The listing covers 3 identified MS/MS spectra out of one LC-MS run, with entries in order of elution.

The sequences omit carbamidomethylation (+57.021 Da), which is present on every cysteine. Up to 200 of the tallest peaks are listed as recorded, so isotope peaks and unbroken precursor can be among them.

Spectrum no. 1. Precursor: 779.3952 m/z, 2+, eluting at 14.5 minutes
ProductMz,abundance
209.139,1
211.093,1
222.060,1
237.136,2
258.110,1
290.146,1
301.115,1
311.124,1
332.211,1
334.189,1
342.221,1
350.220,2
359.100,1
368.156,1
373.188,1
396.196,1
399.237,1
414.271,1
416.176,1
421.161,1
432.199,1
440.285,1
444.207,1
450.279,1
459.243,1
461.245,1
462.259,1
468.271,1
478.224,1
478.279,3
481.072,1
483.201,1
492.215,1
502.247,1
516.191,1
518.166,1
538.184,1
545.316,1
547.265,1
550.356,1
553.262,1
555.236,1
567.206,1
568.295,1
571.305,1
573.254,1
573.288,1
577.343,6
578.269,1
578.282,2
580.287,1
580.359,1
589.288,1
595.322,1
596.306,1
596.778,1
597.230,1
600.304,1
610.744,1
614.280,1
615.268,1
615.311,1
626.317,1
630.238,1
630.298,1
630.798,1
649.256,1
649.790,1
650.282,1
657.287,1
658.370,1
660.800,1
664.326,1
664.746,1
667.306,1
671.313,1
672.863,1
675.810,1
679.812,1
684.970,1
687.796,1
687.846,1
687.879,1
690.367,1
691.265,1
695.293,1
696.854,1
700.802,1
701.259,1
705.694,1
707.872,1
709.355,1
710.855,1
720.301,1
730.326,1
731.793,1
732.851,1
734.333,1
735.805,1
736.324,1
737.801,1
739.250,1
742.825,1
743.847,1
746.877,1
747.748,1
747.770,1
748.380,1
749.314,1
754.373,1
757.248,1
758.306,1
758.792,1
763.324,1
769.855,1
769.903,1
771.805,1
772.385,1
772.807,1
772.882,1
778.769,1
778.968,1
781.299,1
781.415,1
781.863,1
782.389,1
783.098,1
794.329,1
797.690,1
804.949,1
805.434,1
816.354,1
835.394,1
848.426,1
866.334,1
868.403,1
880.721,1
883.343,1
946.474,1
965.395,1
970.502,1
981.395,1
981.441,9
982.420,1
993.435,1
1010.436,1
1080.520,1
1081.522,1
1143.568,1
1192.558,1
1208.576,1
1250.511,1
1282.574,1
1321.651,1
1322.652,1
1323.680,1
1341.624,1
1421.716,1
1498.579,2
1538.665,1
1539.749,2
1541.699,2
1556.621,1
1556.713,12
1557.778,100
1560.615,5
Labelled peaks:
209.14 → a2
237.14 → b2
332.21 → b3-H2O
350.22 → b3
461.25 → y4
478.28 → b4
577.34 → b5
736.32 → y6-NH3
805.43 → b7
981.44 → y8
1080.52 → y9
1208.58 → y10
1321.65 → y11
1322.65 → y11 13C
Potential peptides:
#1 HVLQVPMYEQASR (good, 90%)
Formula: C68H108N20O20S; Theoretical neutral mass: 1556.7769 Da; Precursor error: -0.7 ppm; Bonds covered: 6 of 12

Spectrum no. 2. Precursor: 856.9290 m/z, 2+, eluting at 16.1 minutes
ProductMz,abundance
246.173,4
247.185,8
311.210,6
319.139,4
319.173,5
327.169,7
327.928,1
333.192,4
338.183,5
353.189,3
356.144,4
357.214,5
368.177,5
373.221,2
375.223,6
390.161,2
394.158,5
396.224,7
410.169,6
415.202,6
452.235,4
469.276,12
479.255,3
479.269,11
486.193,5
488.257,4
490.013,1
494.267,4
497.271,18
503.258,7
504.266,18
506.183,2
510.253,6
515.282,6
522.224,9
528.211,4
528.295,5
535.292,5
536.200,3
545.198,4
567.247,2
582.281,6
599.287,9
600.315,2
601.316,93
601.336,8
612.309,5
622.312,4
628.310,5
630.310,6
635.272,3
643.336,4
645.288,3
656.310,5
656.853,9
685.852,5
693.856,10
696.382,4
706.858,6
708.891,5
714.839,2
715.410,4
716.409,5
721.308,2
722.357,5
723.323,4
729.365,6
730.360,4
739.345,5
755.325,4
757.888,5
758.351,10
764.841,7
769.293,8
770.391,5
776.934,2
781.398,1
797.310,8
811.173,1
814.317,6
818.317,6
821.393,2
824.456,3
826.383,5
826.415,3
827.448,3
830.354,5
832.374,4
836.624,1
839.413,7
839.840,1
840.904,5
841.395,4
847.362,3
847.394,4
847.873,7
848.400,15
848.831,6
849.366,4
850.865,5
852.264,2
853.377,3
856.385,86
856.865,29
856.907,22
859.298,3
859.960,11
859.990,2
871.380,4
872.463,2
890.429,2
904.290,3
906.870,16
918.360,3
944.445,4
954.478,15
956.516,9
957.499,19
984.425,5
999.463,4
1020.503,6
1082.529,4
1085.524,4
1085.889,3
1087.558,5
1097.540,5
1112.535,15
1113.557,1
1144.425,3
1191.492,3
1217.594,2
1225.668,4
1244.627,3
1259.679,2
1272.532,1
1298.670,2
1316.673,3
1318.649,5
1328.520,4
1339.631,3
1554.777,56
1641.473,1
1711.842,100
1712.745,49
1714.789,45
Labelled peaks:
327.17 → b4
356.14 → int PEE
357.21 → y3-H2O
375.22 → y3
469.28 → a6
479.27 → b6-H2O
497.27 → b6
504.27 → y4
599.29 → int PAAVME
600.32 → a7
601.32 → y5
628.31 → b7
693.86 → y12++
696.38 → y6-H2O
729.37 → y13++
739.35 → b8-H2O
824.46 → y7-H2O
848.40 → prec-NH3++
853.38 → b9-H2O
871.38 → b9
956.52 → y8
999.46 → b10
1112.54 → b11
1554.78 → y14
Potential peptides:
#1 GTPAAVMENQIPEEVK (firm, 99%)
Formula: C73H121N19O26S; Theoretical neutral mass: 1711.8451 Da; Precursor error: -1.0 ppm; Bonds covered: 11 of 15

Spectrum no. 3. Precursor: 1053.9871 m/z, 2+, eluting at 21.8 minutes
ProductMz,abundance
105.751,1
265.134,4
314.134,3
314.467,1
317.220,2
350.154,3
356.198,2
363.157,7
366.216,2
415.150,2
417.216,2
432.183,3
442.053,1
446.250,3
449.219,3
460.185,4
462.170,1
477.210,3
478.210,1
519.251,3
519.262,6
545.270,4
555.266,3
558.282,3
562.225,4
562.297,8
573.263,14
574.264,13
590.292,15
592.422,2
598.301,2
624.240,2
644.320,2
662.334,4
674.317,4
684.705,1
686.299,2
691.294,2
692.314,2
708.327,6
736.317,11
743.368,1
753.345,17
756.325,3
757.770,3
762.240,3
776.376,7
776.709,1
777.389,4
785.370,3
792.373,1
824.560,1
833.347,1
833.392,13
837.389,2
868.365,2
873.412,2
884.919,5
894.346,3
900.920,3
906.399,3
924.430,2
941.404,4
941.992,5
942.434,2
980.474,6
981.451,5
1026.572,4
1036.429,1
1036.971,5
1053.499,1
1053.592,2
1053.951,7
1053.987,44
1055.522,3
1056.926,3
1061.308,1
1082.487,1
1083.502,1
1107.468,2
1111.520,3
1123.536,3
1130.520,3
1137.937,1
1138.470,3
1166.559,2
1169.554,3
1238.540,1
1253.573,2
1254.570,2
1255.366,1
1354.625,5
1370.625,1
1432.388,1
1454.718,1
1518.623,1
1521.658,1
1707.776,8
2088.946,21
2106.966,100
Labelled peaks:
317.22 → y3
460.19 → b4-NH3
477.21 → b4
478.21 → int SWFG
558.28 → y5-NH3
562.30 → a5
573.26 → b5-NH3
590.29 → b5
644.32 → y6-H2O
662.33 → y6
736.32 → b6-NH3
753.35 → b6
776.38 → y7
833.39 → y8
837.39 → b7-NH3
980.47 → y9
981.45 → y17-NH3++
1053.99 → prec++
1166.56 → y10
1253.57 → y11
1254.57 → y11 13C
1354.63 → y12
2106.97 → prec
Potential peptides:
#1 QYANLYTSWFGNSEEVAK (firm, 99%)
Formula: C96H135N23O31; Theoretical neutral mass: 2105.9694 Da; Precursor error: -4.6 ppm; Bonds covered: 10 of 17

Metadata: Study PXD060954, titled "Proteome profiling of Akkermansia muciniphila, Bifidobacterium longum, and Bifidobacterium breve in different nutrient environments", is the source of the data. Organism: Akkermansia muciniphila ATCC BAA-835. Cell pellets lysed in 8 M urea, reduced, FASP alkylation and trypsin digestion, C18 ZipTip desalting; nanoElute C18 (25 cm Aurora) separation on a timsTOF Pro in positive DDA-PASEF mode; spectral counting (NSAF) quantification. Sample details: strain: ATCC BAA-835; treatment: monoculture; medium: BHI base medium; material: cell pellet; time: 24 h. Proteolysis was carried out with trypsin. Data acquired on timsTOF Pro.